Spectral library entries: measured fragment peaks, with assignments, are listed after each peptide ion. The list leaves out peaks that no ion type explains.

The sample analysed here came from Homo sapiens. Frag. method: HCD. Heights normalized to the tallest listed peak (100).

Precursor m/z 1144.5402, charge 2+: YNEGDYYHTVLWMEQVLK
159.091[50] (imm(W))
213.159[20] (int. VL)
244.092[26] (int. NE)
260.197[55] (y2)
278.114[29] (b2)
389.151[48] (b3-H2O)
616.367[23] (y5)
747.405[31] (y6)
771.342[20] (b12^2)
933.483[63] (y7)
941.456[61] (y15^2)
1005.974[23] (y16^2)
1042.391[47] (b8)
1046.566[69] (y8)
1135.521[87] (parent-H2O^2)
1136.040[23] (parent-NH3^2)
1242.490[28] (b10)
1246.685[69] (y10)
1355.586[100] (b11)
1383.745[77] (y11)
1541.673[86] (b12)
1546.792[64] (y12)
1801.754[29] (b14)
1929.818[24] (b15)
Estimated probability: 99%

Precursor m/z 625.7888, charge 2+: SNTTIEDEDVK
129.102[47] (y1-H2O)
130.086[34] (y1-NH3)
147.112[43] (y1)
185.055[21] (b2-NH3)
202.082[100] (b2)
246.180[62] (y2)
303.129[25] (b3)
386.169[28] (b4-H2O)
499.250[29] (b5-H2O)
605.275[30] (y5)
716.314[40] (y6-H2O)
734.318[89] (y6)
847.400[84] (y7)
948.454[57] (y8)
1049.498[32] (y9)
Estimated probability: 99%

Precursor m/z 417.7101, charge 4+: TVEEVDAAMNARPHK
147.113[20] (y1)
159.076[26] (int. DA-CO)
173.128[100] (a2)
187.071[33] (int. DA)
201.123[74] (b2)
231.097[13] (int. EE-CO)
235.118[13] (int. PH)
241.082[20] (int. EE-H2O)
258.108[25] (int. DAA)
259.092[44] (int. EE)
312.154[19] (b3-H2O)
330.166[48] (b3)
340.147[14] (int. VEE-H2O)
358.158[13] (int. VEE)
361.706[32] (y6^2)
381.223[20] (y3)
427.226[97] (y7^2)
441.195[13] (b4-H2O)
459.208[79] (b4)
462.745[92] (y8^2)
498.264[69] (y9^2)
537.328[15] (y4)
546.771[27] (y10-H2O^2)
555.776[68] (y10^2)
608.363[38] (y5)
673.302[13] (b6)
705.382[19] (y6-NH3)
722.404[99] (y6)
725.348[20] (y13-H2O^2)
853.445[37] (y7)
924.487[13] (y8)
Estimated probability: 99%

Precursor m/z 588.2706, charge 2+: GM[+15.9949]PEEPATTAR
175.118[6] (y1)
199.107[16] (int. PE-CO)
205.063[37] (b2)
227.102[38] (int. PE)
246.155[2] (y2)
347.203[2] (y3)
356.144[40] (int. PEE)
367.157[2] (b4-CH4SO)
371.192[2] (int. PATT)
477.236[11] (y9-H2O^2)
486.241[100] (y9^2)
496.202[2] (b5-CH4SO)
519.286[3] (y5)
556.271[8] (parent-CH4SO^2)
616.339[77] (y6)
727.373[2] (y7-H2O)
745.380[37] (y7)
874.424[15] (y8)
971.474[90] (y9)
Estimated probability: 99%